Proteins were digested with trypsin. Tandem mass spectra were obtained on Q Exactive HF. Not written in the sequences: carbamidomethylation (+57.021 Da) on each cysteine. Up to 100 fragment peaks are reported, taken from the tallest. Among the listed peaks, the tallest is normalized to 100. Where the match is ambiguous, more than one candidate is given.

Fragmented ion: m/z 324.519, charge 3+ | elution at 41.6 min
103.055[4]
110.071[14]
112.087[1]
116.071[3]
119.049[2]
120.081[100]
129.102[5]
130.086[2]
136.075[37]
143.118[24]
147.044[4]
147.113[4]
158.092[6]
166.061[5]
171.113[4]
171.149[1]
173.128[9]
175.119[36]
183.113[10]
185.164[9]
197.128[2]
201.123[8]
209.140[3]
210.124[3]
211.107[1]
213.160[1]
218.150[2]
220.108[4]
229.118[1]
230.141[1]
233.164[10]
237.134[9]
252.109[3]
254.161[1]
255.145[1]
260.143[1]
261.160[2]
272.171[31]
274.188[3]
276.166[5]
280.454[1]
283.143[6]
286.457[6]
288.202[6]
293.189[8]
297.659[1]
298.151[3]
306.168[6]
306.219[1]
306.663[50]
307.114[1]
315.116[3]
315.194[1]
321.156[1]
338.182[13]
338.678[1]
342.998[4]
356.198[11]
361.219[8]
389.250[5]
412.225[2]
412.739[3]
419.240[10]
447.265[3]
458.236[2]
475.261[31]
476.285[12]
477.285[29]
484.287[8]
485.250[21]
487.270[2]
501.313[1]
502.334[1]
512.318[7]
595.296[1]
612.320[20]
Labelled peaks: 175.12 is y1 +R, 274.19 is y2 +V, 361.22 is y3 +S, 475.26 is y4 +N, 612.32 is y5 +H, 306.66 is y5²⁺, 356.20 is y6²⁺ +V, 412.74 is y7²⁺ +L, 261.16 is b2 +FL, 306.17 is b5²⁺ +VHN, 158.09 is y1-NH3, 458.24 is y4-NH3, 595.30 is y5-NH3, 298.15 is y5-NH3²⁺, 233.16 is a2, 185.16 is internal LV-CO, 209.14 is internal VH-CO, 213.16 is internal LV, 237.13 is internal VH, 252.11 is internal HN, 110.07 is imm. H, 112.09 is imm. R-NH3, 120.08 is imm. F
Best candidate: FLVHNSVR 0.99
Modified residues: none; Formula: C44H70N14O11; Monoisotopic mass: 970.5348 Da; Backbone bonds with an ion: 7 of 7; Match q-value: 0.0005; Residues whose order the peaks leave open: none